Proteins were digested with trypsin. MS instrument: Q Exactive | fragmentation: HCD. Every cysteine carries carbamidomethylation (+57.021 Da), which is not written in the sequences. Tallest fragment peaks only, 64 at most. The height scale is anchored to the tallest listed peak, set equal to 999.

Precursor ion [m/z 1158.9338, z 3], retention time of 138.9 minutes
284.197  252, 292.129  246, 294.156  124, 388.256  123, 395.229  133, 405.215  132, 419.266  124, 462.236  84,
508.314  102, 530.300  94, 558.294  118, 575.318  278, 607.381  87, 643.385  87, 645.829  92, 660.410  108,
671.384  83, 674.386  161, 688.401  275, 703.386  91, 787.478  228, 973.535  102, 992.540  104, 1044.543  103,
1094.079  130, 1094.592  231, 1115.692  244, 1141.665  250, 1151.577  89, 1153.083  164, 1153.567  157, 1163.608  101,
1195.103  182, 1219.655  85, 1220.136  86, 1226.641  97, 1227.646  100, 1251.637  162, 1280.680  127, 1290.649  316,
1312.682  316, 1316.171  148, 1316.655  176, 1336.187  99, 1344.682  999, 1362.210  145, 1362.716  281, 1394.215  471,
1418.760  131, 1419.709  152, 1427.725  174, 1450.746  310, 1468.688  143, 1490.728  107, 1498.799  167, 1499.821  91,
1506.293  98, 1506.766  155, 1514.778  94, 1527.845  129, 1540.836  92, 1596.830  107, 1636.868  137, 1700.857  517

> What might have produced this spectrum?
LGLYQLVGEISDVGTTKPIAEPTEM[+15.9949]LWEAGIK 0.90

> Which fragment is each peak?
b3 at 284.197; internal-YQ at 292.129; y4 at 388.256; internal-LYQ at 405.215; internal-GLYQ at 462.236; b5-17 at 558.294; b5 at 575.318; y11^2 at 645.829; a6 at 660.410; b6-17 at 671.384; b6 at 688.401; y6 at 703.386; b7 at 787.478; b9 at 973.535; y19^2 at 1044.543; y20^2 at 1094.079; y21^2 at 1151.577; y22^2 at 1195.103; y23-64^2 at 1219.655; y11-64 at 1226.641; y11-64 iso1 at 1227.646; y23^2 at 1251.637; y11 at 1290.649; y25-64^2 at 1312.682; y24^2 at 1316.171; y25-17^2 at 1336.187; y25^2 at 1344.682; y26-64^2 at 1362.210; y26-64^2 iso1 at 1362.716; y26^2 at 1394.215; y27-64^2 at 1418.760; y12 at 1419.709; b14-17 at 1427.725; y27^2 at 1450.746; y13 at 1490.728; y28-17^2 at 1506.293; y28^2 at 1514.778; y15-64 at 1636.868; y15 at 1700.857

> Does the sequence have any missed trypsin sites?
Missed sites: 0.

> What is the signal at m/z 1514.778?
m/z 1514.778 is identified as y28^2, representing the last 28 residues (QLVGEISDVGTTKPIAEPTEMLWEAGIK), charge 2+.

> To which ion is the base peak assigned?
For m/z 1344.682, the assignment is y25^2: the last 25 residues (GEISDVGTTKPIAEPTEMLWEAGIK), charge 2+.

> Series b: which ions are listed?
b3, b5, b6, b7 and b9.